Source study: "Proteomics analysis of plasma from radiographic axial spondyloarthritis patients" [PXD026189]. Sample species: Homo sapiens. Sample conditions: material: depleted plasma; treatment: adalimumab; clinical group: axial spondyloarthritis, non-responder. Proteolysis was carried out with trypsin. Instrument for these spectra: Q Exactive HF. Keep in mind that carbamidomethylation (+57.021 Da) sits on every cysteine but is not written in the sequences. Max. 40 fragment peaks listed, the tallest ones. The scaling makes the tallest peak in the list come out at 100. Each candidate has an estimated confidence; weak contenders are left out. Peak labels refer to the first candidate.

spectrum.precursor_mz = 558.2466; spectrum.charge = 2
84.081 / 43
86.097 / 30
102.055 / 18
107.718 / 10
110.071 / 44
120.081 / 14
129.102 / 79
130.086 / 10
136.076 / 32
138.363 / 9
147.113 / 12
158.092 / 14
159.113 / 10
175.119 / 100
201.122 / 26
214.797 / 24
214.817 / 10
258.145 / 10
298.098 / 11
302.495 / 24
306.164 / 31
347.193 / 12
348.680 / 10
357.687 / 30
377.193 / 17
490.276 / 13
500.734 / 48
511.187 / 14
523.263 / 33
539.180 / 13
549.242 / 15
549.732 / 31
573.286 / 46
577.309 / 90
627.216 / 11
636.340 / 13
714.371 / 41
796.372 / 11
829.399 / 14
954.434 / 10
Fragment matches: Imm-L/I (86.097), Imm-H (110.071), y1-NH3 (158.092), y1 (175.119), internal SL (201.122), y5-H2O^2 (348.680), y5^2 (357.687), y2 (377.193), y3 (490.276), y8^2 (500.734), a5 (511.187), b5 (539.180), prec-H2O^2 (549.242), prec-NH3^2 (549.732), y4 (577.309), y5 (714.371), y6 (829.399)
Best match: DGNDHSLW(ox)R
Confidence: very likely
Formula: C46H66N16O17
Monoisotopic mass: 1114.4792 Da
Precursor mass error: -0.5 ppm
Protein match: Complement C2 (C2, P06681)
Residues: 511-519
Taxon: Homo sapiens